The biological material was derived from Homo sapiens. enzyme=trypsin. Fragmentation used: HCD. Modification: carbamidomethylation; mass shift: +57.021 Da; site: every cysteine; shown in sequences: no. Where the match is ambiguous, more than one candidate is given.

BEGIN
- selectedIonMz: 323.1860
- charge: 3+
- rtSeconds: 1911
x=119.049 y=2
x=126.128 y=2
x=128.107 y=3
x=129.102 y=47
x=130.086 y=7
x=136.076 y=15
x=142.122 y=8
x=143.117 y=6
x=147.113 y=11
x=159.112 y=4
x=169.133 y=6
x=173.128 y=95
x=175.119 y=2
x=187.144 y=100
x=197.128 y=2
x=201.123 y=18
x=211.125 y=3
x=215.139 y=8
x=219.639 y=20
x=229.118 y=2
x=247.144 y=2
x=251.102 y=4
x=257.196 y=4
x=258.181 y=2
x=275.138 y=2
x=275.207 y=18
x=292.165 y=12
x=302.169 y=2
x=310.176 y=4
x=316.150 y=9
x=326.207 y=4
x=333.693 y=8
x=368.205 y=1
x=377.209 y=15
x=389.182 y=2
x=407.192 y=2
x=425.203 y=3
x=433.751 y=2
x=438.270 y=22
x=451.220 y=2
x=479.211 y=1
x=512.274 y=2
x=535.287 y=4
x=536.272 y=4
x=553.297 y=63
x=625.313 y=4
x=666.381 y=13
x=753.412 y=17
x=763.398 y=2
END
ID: TISLDYKK
Posterior probability: 99%
Also possible: none
Calculated monoisotopic mass: 966.5386 Da; Protein's organism: Homo sapiens; Stretches of unproven order: none
Annotated peaks:
147.11	y1
275.21	y2
438.27	y3
219.64	y3²⁺
553.30	y4
666.38	y5
333.69	y5²⁺
753.41	y6
377.21	y6²⁺
433.75	y7²⁺
215.14	b2
302.17	b3
129.10	y1-H2O
130.09	y1-NH3
257.20	y2-H2O
258.18	y2-NH3
211.13	y3-NH3²⁺
535.29	y4-H2O
536.27	y4-NH3
368.21	y6-H2O²⁺
197.13	b2-H2O
512.27	b5-H2O
187.14	a2
173.13	internal IS-CO
201.12	internal IS
229.12	internal LD
292.17	internal YK
316.15	internal SLD
407.19	internal DYK
479.21	internal SLDY
136.08	Imm-Y